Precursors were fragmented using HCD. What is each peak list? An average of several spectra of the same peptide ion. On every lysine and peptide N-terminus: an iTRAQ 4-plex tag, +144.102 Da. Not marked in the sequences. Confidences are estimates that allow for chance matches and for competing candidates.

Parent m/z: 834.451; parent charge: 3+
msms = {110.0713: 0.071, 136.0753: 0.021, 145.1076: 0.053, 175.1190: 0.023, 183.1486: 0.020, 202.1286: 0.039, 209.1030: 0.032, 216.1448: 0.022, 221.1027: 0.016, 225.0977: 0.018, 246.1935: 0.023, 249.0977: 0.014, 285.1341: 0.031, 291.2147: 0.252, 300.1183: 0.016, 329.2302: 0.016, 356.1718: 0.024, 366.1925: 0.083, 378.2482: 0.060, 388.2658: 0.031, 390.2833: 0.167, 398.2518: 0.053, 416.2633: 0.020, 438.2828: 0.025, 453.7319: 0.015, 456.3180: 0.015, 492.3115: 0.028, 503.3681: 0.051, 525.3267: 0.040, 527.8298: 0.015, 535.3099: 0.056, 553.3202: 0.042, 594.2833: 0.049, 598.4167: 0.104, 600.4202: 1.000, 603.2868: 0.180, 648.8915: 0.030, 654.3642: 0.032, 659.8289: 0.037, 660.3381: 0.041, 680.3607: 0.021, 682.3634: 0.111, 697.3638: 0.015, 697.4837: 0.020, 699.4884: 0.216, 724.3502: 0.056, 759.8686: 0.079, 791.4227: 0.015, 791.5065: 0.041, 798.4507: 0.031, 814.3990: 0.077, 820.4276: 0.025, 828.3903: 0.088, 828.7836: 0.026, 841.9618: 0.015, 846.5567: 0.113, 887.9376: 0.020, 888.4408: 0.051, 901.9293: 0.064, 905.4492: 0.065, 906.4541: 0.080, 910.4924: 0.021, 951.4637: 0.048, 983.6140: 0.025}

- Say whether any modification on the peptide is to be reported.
  None.

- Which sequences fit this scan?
  #1 AISHEHSPSDLEAHFVPLVK (99%)

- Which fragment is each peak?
    110.0713 imm(H)
  145.1076 tag ion
  209.1030 int. AH
  216.1448 b1
  225.0977 int. SH
  285.1341 int. HF
  291.2147 y1
  300.1183 int. PSD
  329.2302 b2
  356.1718 int. AHF
  388.2658 a3
  390.2833 y2
  398.2518 b3-H2O
  416.2633 b3
  453.7319 b7++
  492.3115 y7++
  503.3681 y3
  525.3267 a4
  527.8298 y8++
  535.3099 b4-H2O
  553.3202 b4
  594.2833 b10-H2O++
  600.4202 y4
  603.2868 b10++
  648.8915 y10++
  654.3642 a5
  659.8289 b11++
  660.3381 b11++ M+1
  682.3634 b5
  699.4884 y5
  724.3502 b12++
  759.8686 b13++
  798.4507 y13++
  828.3903 b14++
  841.9618 y14++
  846.5567 y6
  888.4408 b7-H2O
  901.9293 b15++
  906.4541 b7
  910.4924 y15++
  951.4637 b16++
  983.6140 y7

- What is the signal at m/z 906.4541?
  m/z 906.4541: b7, the first 7 residues (AISHEHS), charge 1+.

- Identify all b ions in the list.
  b1, b2, b3, b4, b5, b7, b10, b11, b12, b13, b14, b15 and b16.

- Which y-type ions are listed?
  y1, y2, y3, y4, y5, y6, y7, y8, y10, y13, y14 and y15.